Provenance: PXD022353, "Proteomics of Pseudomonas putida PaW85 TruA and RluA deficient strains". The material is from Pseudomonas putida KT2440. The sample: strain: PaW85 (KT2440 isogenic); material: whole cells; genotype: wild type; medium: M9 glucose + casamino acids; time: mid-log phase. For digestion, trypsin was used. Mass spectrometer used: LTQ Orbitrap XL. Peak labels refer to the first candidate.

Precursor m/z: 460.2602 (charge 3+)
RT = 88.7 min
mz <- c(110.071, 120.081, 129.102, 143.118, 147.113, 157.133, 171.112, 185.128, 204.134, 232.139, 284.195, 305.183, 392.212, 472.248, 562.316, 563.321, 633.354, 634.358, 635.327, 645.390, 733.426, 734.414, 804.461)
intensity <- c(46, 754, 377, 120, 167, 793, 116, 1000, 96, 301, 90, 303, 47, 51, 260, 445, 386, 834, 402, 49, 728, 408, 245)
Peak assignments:
- b2-17^2, 120.081
- y1-18, 129.102
- y1, 147.113
- y2, 204.134
- y3, 305.183
- b4, 472.248
- b5, 635.327
- y6, 645.390
Suggested sequence: VRSEYVVQITGK 99%
Chemical formula: C61H103N17O19
Monoisotopic mass: 1377.7616 Da
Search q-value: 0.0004
From protein: Aspartate--tRNA(Asp/Asn) ligase (aspS, Q88NJ4)
Order taken from the database: V1-E4, V7-I9
Apparently also in the isolation window: LAVAGLSTGK, 2+, precursor 458.78. Ions: b2 185.128, b3 284.195, y4 392.212, y6 562.316, y7 633.354